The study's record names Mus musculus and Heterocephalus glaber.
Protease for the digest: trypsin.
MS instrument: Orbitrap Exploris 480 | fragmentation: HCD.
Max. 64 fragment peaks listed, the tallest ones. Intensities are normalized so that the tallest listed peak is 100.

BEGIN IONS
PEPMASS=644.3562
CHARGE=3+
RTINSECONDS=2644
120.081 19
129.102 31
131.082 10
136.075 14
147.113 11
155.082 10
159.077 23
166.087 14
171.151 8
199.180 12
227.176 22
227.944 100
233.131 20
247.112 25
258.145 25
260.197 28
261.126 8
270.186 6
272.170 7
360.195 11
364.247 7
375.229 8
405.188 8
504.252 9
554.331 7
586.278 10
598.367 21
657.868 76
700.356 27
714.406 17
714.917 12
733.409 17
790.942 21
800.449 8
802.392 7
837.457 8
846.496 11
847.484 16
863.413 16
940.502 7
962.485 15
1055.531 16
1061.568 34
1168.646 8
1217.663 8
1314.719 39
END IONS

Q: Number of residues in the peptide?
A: Number of residues: 18.

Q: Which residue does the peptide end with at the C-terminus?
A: K = lysine.

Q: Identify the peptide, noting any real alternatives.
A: TGVVM[Oxidation]IPGVSQLTEKDLK
ID confidence: 99%

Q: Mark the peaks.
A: {"y1-H2O": 129.102, "a2": 131.082, "y1": 147.113, "b2": 159.077, "b3": 258.145, "y2": 260.197, "int. VM[Oxidation]I": 360.195, "y3": 375.229, "b5": 504.252, "y12++": 657.868, "y13++": 714.406, "y6": 733.409, "y15++": 837.457, "y7": 846.496, "y9": 1061.568, "y11": 1217.663, "y12": 1314.719}

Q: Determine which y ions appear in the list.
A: y1, y2, y3, y6, y7, y9, y11, y12, y13 and y15.